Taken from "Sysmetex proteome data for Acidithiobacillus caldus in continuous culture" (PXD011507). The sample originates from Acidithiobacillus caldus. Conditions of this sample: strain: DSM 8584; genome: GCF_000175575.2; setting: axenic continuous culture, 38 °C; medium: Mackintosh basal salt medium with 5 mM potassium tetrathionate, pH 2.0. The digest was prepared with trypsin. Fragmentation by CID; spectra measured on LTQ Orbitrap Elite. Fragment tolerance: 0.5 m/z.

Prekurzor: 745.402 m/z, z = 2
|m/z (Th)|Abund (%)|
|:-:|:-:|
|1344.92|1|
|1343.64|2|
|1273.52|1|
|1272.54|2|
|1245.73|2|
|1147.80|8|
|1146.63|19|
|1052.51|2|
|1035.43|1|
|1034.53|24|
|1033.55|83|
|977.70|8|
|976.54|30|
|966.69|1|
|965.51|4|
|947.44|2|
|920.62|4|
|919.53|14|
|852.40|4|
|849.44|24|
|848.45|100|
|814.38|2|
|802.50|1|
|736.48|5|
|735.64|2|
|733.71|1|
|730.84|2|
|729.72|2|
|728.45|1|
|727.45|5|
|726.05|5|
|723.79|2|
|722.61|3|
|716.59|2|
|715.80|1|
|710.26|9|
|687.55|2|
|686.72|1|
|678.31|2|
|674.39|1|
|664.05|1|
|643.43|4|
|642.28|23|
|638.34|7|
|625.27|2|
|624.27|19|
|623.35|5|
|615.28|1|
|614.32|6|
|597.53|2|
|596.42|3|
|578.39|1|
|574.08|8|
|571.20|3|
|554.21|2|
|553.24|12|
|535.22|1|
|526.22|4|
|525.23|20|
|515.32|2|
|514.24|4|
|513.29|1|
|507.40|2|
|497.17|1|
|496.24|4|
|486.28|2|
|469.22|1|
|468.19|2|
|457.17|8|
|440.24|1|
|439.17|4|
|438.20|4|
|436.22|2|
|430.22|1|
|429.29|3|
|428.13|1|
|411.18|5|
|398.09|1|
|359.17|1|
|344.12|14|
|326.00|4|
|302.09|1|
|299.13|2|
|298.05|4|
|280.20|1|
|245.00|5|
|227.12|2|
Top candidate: EDVLGGAPIISGYAK (99%)
Calculated monoisotopic mass: 1488.7824 Da | Share of listed intensity explained: 80% | Bond coverage: 10 of 14 | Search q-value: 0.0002 | Measured neutral mass: 1488.789 Da | Order taken from the database: E1-D2, P8-I9, G12-A14
Marked peaks: 227.12 [b_2-18]; 245.00 [b_2]; 326.00 [b_3-18]; 344.12 [b_3]; 429.29 [a_4]; 438.20 [y_4]; 439.17 [b_4-18]; 440.24 [b_4-18 13C]; 457.17 [b_4]; 486.28 [a_5]; 496.24 [b_5-18]; 497.17 [b_5-18 13C]; 514.24 [b_5]; 515.32 [b_5 13C]; 525.23 [y_5]; 526.22 [y_5 13C]; 553.24 [b_6-18]; 571.20 [b_6]; 574.08 [y_12^2+]; 623.35 [y_13^2+]; 624.27 [b_7-18]; 625.27 [b_7-18 13C]; 638.34 [y_6]; 642.28 [b_7]; 643.43 [b_7 13C]; 736.48 [prec-18^2+]; 848.45 [y_8]; 849.44 [y_8 13C]; 852.40 [b_9]; 919.53 [y_9]; 920.62 [y_9 13C]; 965.51 [b_10]; 966.69 [b_10 13C]; 976.54 [y_10]; 977.70 [y_10 13C]; 1033.55 [y_11]; 1146.63 [y_12]; 1147.80 [y_12 13C]; 1245.73 [y_13]; 1343.64 [b_14]